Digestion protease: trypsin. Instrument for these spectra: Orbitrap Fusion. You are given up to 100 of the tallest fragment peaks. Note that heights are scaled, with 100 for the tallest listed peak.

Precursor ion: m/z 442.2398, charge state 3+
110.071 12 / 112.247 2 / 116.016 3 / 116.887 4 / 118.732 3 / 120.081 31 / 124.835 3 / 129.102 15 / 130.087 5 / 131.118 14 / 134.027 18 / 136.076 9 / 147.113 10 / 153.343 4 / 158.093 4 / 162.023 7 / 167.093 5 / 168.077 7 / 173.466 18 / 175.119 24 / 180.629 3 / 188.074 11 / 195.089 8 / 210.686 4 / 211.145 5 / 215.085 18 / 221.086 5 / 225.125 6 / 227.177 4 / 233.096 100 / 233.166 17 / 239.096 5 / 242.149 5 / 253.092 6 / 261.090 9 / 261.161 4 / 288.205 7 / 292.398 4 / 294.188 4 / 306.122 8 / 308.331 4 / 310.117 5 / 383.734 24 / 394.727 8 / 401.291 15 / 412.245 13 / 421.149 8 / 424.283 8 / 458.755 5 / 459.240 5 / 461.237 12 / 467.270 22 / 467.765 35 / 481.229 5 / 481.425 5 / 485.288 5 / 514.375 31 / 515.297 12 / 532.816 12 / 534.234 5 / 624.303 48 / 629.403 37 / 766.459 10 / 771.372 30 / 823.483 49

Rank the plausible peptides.
* C[+58.0055]VLQGHDLLLR: almost certain

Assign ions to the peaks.
- a2, 233.096
- y7, 823.483
- y5, 629.403
- y8-NH3(2+), 467.765
- y4, 514.375
- y1, 175.119
- y6(2+), 383.734
- y8-H2O(2+), 467.270
- a1, 134.027
- y3, 401.291
- y7(2+), 412.245
- H immonium, 110.071
- y9(2+), 532.816
- y6, 766.459
- b2, 261.090
- internal GH, 195.089
- y2, 288.205
- internal HD, 253.092
- internal GHD, 310.117
- internal LQ, 242.149
- internal GH-CO, 167.093
- y1-NH3, 158.093
- internal LL, 227.177

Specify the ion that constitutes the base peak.
The signal at m/z 233.096 corresponds to a2, namely the first 2 residues (CV), charge 1+, minus CO.

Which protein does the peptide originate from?
EvC complex member EVC (EVC, P57679), residues 633 to 643.

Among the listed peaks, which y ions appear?
y1, y2, y3, y4, y5, y6, y7 and y9.

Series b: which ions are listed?
b2.